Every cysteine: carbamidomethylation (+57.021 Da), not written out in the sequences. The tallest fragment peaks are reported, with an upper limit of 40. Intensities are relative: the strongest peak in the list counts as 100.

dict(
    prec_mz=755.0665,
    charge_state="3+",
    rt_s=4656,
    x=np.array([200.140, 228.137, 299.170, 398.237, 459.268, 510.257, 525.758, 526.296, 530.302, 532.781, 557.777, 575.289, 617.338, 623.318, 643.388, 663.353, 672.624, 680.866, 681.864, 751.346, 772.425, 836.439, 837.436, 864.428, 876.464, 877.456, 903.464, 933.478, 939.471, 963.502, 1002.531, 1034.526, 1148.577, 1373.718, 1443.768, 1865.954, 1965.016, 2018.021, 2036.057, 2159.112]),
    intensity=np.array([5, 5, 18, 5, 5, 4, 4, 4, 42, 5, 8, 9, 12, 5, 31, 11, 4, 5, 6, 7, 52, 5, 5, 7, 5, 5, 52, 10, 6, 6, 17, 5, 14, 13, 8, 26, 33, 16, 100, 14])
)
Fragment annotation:
459.268 y4
530.302 y5 +A
643.388 y6 +I
772.425 y7 +E
903.464 y8 +M
1002.531 y9 +V
1373.718 y13
876.464 y16^2 +QLH
1865.954 y17 +N
933.478 y17^2
1965.016 y18 +V
2036.057 y19 +A
228.137 b2 +NI
299.170 b3 +A
398.237 b4 +V
1148.577 b11
680.866 b13^2 +IV
2018.021 y19-18
623.318 b6-17
200.140 a2
First choice: NIAVNQLHNSGIVMEIANGLR
Est. probability: 99%
Modifications: none
Elemental formula: C96H163N31O30S
Calculated mass: 2262.1903 Da
Share of listed intensity explained: 77%
Stretches of unproven order: N1-I2, Q6-H8, N9-G11, N18-R21

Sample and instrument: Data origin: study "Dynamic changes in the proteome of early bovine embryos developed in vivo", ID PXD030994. The origin of the sample is Bos taurus. Conditions of this sample: strain: Holstein (donor dams); material: pooled embryos; setting: developed in vivo; time: 8-12 cell stage. Protease used: trypsin. Which instrument? timsTOF Pro.